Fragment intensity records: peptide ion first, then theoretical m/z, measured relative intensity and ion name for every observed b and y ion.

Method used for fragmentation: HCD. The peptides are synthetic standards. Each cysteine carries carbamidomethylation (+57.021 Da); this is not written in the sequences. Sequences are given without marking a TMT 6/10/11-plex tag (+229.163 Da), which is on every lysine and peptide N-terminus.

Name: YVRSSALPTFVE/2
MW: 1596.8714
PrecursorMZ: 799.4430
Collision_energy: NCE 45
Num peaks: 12
148.060 733 y1
247.129 400 y2
393.234 533 b1
447.256 839 b6 2+
492.302 573 b2
503.798 999 b7 2+
552.324 773 b8 2+
602.848 466 b9 2+
648.403 226 b3
822.467 426 b5
893.504 693 b6
1006.588 466 b7

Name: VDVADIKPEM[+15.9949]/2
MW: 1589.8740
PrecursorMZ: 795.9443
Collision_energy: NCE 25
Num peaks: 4
444.266 500 b2
600.374 999 b7 2+
713.421 500 b9 2+
729.398 999 b5

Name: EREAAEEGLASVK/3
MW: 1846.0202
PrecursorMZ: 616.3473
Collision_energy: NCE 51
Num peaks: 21
258.161 190 b2 2+
322.682 160 b3 2+
358.200 90 b4 2+
359.213 260 b1
376.276 999 y1
393.719 90 b5 2+
458.240 250 b6 2+
475.344 260 y2
515.314 90 b2
522.762 190 b7 2+
551.272 260 b8 2+
562.376 290 y3
607.814 40 b9 2+
633.413 190 y4
644.357 60 b3
715.394 60 b4
786.431 70 b5
803.519 20 y6
915.473 120 b6
1044.516 80 b7
1101.537 110 b8

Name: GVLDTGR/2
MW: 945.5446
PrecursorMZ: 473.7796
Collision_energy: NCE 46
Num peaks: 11
175.119 729 y1
232.140 150 y2
287.192 360 b1
333.188 999 y3
386.260 589 b2
448.215 60 y4
499.344 250 b3
561.299 50 y5
614.371 480 b4
660.367 10 y6
715.419 20 b5

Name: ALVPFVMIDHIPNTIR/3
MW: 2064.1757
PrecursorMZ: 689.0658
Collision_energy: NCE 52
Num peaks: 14
175.119 160 y1
288.203 30 y2
301.207 470 b1
389.251 20 y3
414.291 879 b2
503.294 20 y4
513.360 999 b3
600.346 220 y5
610.413 40 b4
713.430 40 y6
757.481 180 b5
850.489 50 y7
856.549 30 b6
965.516 10 y8

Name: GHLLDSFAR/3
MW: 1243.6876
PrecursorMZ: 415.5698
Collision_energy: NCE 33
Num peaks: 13
175.119 150 y1
212.629 170 b2 2+
246.156 40 y2
269.171 60 b3 2+
287.192 150 b1
383.226 70 b5 2+
393.224 70 y3
424.251 999 b2
480.257 509 y4
537.335 190 b3
595.283 380 y5
708.367 210 y6
821.452 10 y7

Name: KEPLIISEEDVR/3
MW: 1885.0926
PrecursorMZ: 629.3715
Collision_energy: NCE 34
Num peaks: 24
175.119 90 y1
274.187 999 y2
294.218 20 b1 2+
358.739 210 b2 2+
389.214 20 y3
407.265 50 b3 2+
463.807 240 b4 2+
518.257 20 y4
520.349 320 b5 2+
576.891 200 b6 2+
587.428 20 b1
620.407 70 b7 2+
647.299 10 y5
684.929 70 b8 2+
716.471 30 b2
734.332 60 y6
749.450 50 b9 2+
806.964 549 b10 2+
847.416 60 y7
856.498 10 b11 2+
926.608 20 b4
960.500 30 y8
1039.692 10 b5
1170.636 40 y10

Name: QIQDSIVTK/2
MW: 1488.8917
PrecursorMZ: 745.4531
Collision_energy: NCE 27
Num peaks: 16
358.229 699 b1
376.276 500 y1
471.313 460 b2
477.323 400 y2
576.392 310 y3
599.371 190 b3
689.476 100 y4
714.398 999 b4
776.508 889 y5
801.430 110 b5
891.535 170 y6
914.514 170 b6
1013.583 200 b7
1019.593 240 y7
1114.631 110 b8
1132.677 270 y8

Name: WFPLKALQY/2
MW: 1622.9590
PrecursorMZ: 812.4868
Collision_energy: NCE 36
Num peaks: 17
182.081 20 y1
310.140 30 y2
416.250 999 b1
531.331 20 y7 2+
563.318 799 b2
565.860 400 b5 2+
601.379 599 b6 2+
657.921 410 b7 2+
660.371 40 b3
721.950 390 b8 2+
773.455 150 b4
851.519 240 y5
964.603 60 y6
1061.656 819 y7
1130.713 80 b5
1201.750 40 b6
1208.724 350 y8

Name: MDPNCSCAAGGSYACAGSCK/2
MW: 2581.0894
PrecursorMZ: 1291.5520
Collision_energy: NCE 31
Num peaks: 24
361.211 70 b1
376.276 130 y1
476.238 999 b2
536.306 90 y2
623.338 50 y3
680.360 180 y4
687.333 80 b4
751.397 130 y5
847.364 60 b5
911.428 180 y6
934.396 70 b6
982.465 160 y7
1053.937 90 y18 2+
1094.427 90 b7
1145.528 110 y8
1165.464 180 b8
1232.560 80 y9
1236.501 180 b9
1289.582 120 y10
1346.603 310 y11
1417.640 180 y12
1437.576 80 b12
1488.677 120 y13
1600.639 60 b13

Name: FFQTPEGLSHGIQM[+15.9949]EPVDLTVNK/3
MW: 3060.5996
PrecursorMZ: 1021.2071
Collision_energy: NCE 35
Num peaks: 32
376.276 490 y1
377.239 280 b1
490.319 589 y2
524.307 220 b2
557.837 20 y8 2+
589.387 340 y3
652.366 509 b3
687.356 190 b10 2+
690.435 470 y4
715.867 899 b11 2+
753.413 829 b4
772.409 290 b12 2+
803.519 549 y5
836.438 290 b13 2+
909.956 80 b14 2+
913.488 40 y14 2+
918.546 410 y6
957.004 30 y15 2+
974.477 110 b15 2+
979.509 270 b6
1017.614 90 y7
1036.530 440 b7
1114.667 999 y8
1130.051 30 b18 2+
1149.614 460 b8
1236.646 549 b9
1243.710 180 y9
1373.705 110 b10
1390.745 50 y10
1430.727 80 b11
1543.811 40 b12
1671.869 40 b13